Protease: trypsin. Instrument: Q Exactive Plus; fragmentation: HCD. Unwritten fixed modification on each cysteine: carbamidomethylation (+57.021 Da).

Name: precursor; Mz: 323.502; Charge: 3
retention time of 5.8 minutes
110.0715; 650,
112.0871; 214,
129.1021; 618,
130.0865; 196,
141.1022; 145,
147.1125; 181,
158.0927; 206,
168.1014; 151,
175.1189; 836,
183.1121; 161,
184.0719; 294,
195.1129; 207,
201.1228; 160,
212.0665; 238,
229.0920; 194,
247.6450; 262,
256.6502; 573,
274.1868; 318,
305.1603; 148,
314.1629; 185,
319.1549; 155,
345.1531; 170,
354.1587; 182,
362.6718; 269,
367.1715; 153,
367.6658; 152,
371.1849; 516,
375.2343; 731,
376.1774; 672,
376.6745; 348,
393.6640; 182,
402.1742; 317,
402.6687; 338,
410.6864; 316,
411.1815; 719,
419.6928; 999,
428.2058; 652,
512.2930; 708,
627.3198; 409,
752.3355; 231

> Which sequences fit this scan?
INNDHTVR
Match probability: 99%

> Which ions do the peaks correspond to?
110.07 = Imm-H | 112.09 = Imm-R-NH3 | 158.09 = y1-NH3 | 175.12 = y1 | 183.11 = int. TV-H2O | 201.12 = int. TV | 229.09 = int. NN | 247.65 = y4-H2O^2 | 256.65 = y4^2 | 274.19 = y2 | 305.16 = y5-H2O^2 | 314.16 = y5^2 | 362.67 = y6-NH3^2 | 371.18 = y6^2 | 375.23 = y3 | 419.69 = y7-NH3^2 | 428.21 = y7^2 | 512.29 = y4 | 627.32 = y5